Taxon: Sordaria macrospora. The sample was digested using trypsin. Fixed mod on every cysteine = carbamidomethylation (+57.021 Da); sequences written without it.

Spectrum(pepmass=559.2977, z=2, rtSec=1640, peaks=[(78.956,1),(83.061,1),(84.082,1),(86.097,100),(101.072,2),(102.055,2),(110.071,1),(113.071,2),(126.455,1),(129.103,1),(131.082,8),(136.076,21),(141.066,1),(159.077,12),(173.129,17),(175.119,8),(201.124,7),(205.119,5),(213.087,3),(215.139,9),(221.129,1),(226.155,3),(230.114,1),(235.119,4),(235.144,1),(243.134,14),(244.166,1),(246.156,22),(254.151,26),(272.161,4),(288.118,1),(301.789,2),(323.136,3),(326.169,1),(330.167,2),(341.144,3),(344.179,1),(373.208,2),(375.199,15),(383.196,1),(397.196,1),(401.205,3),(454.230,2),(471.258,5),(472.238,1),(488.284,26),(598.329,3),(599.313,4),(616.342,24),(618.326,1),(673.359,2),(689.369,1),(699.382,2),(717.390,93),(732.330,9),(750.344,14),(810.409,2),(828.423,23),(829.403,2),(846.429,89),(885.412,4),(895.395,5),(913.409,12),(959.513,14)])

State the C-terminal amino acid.
The residue is arginine (R).

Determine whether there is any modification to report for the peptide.
No modification to report.

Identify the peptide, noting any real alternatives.
ASIETQLEAR [very strong, 99%]

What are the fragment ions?
86.10 is immonium L/I; 101.07 is immonium Q; 102.06 is immonium E; 131.08 is a2; 141.07 is b2-H2O; 159.08 is b2; 173.13 is internal-SI-CO; 175.12 is y1; 201.12 is internal-SI; 215.14 is internal-IE-CO; 230.11 is internal-TQ; 243.13 is internal-IE; 244.17 is a3; 246.16 is y2; 254.15 is b3-H2O; 272.16 is b3; 330.17 is internal-SIE; 373.21 is a4; 375.20 is y3; 383.20 is b4-H2O; 401.21 is b4; 471.26 is y4-NH3; 472.24 is internal-IETQ; 488.28 is y4; 598.33 is y5-H2O; 599.31 is y5-NH3; 616.34 is y5; 699.38 is y6-H2O; 717.39 is y6; 828.42 is y7-H2O; 829.40 is y7-NH3; 846.43 is y7; 959.51 is y8

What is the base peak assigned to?
It is immonium L/I at m/z 86.097: the immonium ion of leucine or isoleucine.